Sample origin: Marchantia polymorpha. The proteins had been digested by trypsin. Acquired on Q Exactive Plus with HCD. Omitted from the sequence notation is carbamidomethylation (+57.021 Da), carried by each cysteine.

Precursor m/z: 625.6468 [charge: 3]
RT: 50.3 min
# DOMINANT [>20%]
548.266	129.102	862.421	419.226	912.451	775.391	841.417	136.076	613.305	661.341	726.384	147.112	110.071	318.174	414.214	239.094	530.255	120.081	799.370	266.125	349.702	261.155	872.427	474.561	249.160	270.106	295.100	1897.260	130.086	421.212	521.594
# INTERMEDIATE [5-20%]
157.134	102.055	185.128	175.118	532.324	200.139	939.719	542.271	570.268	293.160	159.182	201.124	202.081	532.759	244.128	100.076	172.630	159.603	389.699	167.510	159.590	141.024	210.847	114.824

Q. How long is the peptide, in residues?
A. Length: 17 residues.

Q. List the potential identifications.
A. LYHQALDATSNIETGNK
Match probability: 0.99

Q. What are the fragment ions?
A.
ion	m/z
y5	548.266
y1-H2O	129.102
y8	862.421
y4	419.226
b8	912.451
y7	775.391
b7	841.417
Imm-Y	136.076
b5	613.305
y6	661.341
b6	726.384
y1	147.112
Imm-H	110.071
y3	318.174
b3	414.214
y5-H2O	530.255
b15-NH3^2	799.370
y5-NH3^2	266.125
y2	261.155
y16-H2O^2	872.427
a2	249.160
y1-NH3	130.086
b7^2	421.212
internal-AL-CO	157.134
Imm-E	102.055
internal-AL	185.128
b4	542.271
internal-SN	202.081
y2-NH3	244.128
y3^2	159.590

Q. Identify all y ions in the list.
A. y1, y2, y3, y4, y5, y6, y7 and y8.